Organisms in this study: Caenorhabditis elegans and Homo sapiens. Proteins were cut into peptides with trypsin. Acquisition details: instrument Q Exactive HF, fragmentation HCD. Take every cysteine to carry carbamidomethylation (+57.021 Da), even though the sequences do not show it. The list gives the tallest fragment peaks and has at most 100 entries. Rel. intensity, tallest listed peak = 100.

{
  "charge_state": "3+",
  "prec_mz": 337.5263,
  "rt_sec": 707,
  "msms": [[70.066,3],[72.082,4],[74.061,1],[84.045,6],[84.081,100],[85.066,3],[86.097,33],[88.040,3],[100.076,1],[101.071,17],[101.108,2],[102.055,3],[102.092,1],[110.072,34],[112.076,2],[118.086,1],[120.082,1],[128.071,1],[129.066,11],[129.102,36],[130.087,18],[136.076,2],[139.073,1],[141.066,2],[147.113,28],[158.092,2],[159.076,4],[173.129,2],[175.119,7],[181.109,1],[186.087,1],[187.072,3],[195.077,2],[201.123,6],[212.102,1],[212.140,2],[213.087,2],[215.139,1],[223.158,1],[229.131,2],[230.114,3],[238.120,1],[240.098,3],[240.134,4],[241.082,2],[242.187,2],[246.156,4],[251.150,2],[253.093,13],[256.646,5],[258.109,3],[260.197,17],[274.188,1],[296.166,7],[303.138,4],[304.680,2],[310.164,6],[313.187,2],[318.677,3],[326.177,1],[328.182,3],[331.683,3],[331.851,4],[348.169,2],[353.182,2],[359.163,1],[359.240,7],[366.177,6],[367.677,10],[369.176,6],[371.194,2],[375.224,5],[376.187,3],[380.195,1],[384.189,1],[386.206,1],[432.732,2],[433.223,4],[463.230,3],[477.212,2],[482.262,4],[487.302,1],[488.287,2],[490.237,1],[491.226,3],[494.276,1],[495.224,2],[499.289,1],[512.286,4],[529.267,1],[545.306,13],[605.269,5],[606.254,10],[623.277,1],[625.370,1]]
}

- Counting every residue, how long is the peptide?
  Number of residues: 8.

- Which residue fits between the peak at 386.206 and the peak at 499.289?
  The two peaks differ by 113.083; this matches leucine or isoleucine (L/I), residue mass 113.084.

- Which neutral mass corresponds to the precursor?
  Multiplying (m/z − 1.00728) by 3 gives a neutral mass of 1009.557 Da.

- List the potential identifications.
  KQELHDLK
Confidence: 99%
Other possibilities: -

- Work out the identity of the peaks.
  74.06 is y_1++; 84.05 is immonium E-H2O; 84.08 is immonium K-NH3; 86.10 is immonium L/I; 88.04 is immonium D; 101.07 is immonium Q; 101.11 is a_1; 102.06 is immonium E; 110.07 is immonium H; 129.10 is y_1-H2O; 130.09 is y_1-NH3; 147.11 is y_1; 240.13 is b_2-NH3; 242.19 is y_2-H2O; 256.65 is y_4++; 260.20 is y_2; 310.16 is b_5-NH3++; 313.19 is y_5++; 318.68 is b_5++; 331.85 is parent-NH3+++; 353.18 is internal QEL-H2O; 366.18 is internal LHD; 367.68 is b_6-NH3++; 369.18 is b_3-NH3; 371.19 is internal QEL; 375.22 is y_3; 376.19 is b_6++; 380.20 is internal ELH; 386.21 is b_3; 432.73 is b_7++; 433.22 is y_7-NH3++; 482.26 is b_4-NH3; 494.28 is y_4-H2O; 495.22 is internal ELHD; 499.29 is b_4; 512.29 is y_4; 625.37 is y_5

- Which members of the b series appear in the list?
  b3, b4, b5, b6 and b7.

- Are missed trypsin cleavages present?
  1 in total, after K1.